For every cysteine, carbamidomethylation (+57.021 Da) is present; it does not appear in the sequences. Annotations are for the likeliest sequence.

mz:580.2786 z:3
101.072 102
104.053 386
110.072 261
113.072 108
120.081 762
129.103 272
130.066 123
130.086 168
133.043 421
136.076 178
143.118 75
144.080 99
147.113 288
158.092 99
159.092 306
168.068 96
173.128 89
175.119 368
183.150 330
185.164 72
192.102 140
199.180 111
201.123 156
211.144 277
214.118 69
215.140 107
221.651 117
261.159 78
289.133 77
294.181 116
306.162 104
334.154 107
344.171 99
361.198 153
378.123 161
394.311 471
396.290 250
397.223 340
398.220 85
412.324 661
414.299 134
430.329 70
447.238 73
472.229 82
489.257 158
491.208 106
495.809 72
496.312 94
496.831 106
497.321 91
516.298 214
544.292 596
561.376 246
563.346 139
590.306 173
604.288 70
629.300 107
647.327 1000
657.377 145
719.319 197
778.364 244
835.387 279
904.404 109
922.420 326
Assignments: 175.119 -> y1 +R | 361.198 -> y2 +W | 489.257 -> y3 +Q | 590.306 -> y4 +T | 647.327 -> y5 +G | 778.364 -> y6 +M | 835.387 -> y7 +G | 922.420 -> y8 +S | 211.144 -> b2 +PL | 397.223 -> b3 +W | 544.292 -> b4 +F | 657.377 -> b5 +I | 158.092 -> y1-NH3 | 344.171 -> y2-NH3 | 472.229 -> y3-NH3 | 904.404 -> y8-H2O | 183.150 -> a2 | 516.298 -> a4 | 261.159 -> int FI | 306.162 -> int WF-CO | 334.154 -> int WF | 447.238 -> int LWF | 101.072 -> imm. Q | 104.053 -> imm. M | 120.081 -> imm. F | 133.043 -> imm. C(cam) | 159.092 -> imm. W
Match: PLWFICSGMGTQWR
Chance of being right: 0.99
Also possible: -
Mods: only the fixed ones; Intensity explained: 56%; Backbone bonds with an ion: 12 of 13; Protein's organism: Homo sapiens

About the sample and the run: organism=Homo sapiens. Sample conditions: material: liver tissue; method: LC-MS/MS, Q Exactive HF. The proteins were cleaved with trypsin. The data were collected using HCD fragmentation.